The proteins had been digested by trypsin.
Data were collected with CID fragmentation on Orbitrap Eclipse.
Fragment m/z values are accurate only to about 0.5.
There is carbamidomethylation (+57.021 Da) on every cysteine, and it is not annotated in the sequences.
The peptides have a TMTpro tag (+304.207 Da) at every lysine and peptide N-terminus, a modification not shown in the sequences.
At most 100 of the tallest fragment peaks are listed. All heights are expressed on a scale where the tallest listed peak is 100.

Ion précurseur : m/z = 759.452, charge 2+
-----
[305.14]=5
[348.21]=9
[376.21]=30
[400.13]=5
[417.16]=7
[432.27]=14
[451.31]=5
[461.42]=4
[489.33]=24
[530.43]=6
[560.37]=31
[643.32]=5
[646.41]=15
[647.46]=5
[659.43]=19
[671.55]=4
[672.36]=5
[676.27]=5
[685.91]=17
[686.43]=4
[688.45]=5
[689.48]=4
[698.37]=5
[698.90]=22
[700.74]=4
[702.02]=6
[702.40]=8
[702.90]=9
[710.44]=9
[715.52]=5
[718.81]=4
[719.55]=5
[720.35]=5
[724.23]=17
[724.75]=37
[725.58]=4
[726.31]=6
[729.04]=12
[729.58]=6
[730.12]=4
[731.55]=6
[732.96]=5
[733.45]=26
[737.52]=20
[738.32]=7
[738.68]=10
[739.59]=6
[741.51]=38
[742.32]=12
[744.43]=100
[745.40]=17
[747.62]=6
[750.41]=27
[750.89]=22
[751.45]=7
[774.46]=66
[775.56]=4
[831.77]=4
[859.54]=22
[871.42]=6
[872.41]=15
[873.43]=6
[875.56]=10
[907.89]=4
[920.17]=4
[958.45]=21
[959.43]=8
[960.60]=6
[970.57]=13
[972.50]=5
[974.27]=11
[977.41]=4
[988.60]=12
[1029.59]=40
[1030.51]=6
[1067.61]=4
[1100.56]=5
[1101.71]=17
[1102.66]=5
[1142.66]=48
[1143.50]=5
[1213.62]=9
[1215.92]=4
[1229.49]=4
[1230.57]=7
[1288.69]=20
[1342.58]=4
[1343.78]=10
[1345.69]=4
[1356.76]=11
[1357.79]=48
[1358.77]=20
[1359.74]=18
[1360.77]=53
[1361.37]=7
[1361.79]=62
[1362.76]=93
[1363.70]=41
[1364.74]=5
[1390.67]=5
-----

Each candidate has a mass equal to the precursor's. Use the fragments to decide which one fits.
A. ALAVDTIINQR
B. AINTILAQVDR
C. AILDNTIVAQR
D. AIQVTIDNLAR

A fits best. Matched b and y ion counts: 18 for A, 5 for B, 7 for C and 6 for D.

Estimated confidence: near certain, 99%
Identified fragments:
- y3 +NQR, 417.16
- y4 +I, 530.43
- y5 +I, 643.32
- y6 +T, 744.43
- y7 +D, 859.54
- y8 +V, 958.45
- y9 +A, 1029.59
- y10 +L, 1142.66
- b1 +A, 376.21
- b2 +L, 489.33
- b3 +A, 560.37
- b4 +V, 659.43
- b5 +D, 774.46
- b6 +T, 875.56
- b7 +I, 988.60
- b8 +I, 1101.71
- b10 +NQ, 1343.78
- y3-NH3, 400.13
- b7-H2O, 970.57
- a1, 348.21
- a2, 461.42
- precursor-H2O²⁺, 750.41
- y6+i, 745.40
- b5+i, 775.56
- y8+i, 959.43
- y9+i, 1030.51
- b8+i, 1102.66
- y10+i, 1143.50